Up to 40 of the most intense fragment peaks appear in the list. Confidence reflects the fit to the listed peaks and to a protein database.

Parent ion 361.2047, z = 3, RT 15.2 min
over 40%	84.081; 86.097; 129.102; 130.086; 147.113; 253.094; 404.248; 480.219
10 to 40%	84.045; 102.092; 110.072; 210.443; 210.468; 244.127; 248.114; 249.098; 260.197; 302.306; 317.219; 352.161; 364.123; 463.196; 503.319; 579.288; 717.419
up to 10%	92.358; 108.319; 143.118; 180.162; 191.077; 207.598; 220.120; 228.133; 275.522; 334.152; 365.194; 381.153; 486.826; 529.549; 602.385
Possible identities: {"VQHDVVSGLK": 0.99}
Intensity explained: 79% | Neutral mass: 1080.592 Da | Order not fixed by the main ion series: V1-Q2
Explained peaks:
m/z 147.113: y1 +K
m/z 260.197: y2 +L
m/z 317.219: y3 +G
m/z 404.248: y4 +S
m/z 503.319: y5 +V
m/z 602.385: y6 +V
m/z 717.419: y7 +D
m/z 228.133: b2 +VQ
m/z 365.194: b3 +H
m/z 480.219: b4 +D
m/z 579.288: b5 +V
m/z 129.102: y1-H2O
m/z 130.086: y1-NH3
m/z 463.196: b4-NH3
m/z 244.127: internal VSG
m/z 253.094: internal HD
m/z 352.161: internal HDV
m/z 381.153: internal QHD
m/z 84.045: immonium Q-NH3
m/z 84.081: immonium K-NH3
m/z 86.097: immonium L/I
m/z 110.072: immonium H

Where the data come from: The study covers Hordeum vulgare and Rhizopus arrhizus. Proteins extracted in iST PreOmics Lyse buffer with focused ultrasonication, digested with the iST PreOmics kit; LC-MS/MS on a Q Exactive HF. Experimental condition: treatment: solid-state fermentation with Rhizopus oryzae; material: brewer's spent grain. Enzymatic digestion was performed using trypsin. Fragmentation by HCD; spectra measured on Q Exactive HF.